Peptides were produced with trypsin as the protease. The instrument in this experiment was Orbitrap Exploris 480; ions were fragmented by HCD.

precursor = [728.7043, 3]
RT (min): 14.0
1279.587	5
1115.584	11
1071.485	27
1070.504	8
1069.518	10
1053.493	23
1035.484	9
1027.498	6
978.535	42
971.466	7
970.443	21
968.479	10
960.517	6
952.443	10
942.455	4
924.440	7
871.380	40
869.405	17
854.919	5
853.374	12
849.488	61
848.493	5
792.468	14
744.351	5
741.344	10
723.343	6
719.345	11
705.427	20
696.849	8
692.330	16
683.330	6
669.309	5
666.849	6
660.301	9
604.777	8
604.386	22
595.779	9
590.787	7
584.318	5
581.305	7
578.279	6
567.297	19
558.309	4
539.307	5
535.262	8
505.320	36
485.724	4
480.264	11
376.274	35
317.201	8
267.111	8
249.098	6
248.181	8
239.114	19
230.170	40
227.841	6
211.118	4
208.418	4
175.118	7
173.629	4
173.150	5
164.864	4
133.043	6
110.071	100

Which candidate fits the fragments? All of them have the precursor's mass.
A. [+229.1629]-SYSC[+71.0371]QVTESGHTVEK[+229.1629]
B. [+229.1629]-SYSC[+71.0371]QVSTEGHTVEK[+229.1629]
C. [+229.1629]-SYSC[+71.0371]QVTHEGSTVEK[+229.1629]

[+229.1629]-SYSC[+71.0371]QVTHEGSTVEK[+229.1629], option C. Counting the matched b and y ions gives 13 for A, 10 for B and 16 for C.

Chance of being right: 90%
Annotation:
110.071	imm H
211.118	internal-TH-CO
230.170	tag ion
239.114	internal-TH
249.098	internal-HE-H2O
267.111	internal-HE
317.201	b(1)+
376.274	y(1)+
480.264	b(2)+
505.320	y(2)+
539.307	a(3)+
558.309	y(8)++
567.297	b(3)+
604.386	y(3)+
705.427	y(4)+
723.343	b(4)-H2O+
741.344	b(4)+
792.468	y(5)+
849.488	y(6)+
869.405	b(5)+
960.517	y(7)-H2O+
968.479	b(6)+
978.535	y(7)+
1069.518	b(7)+
1115.584	y(8)+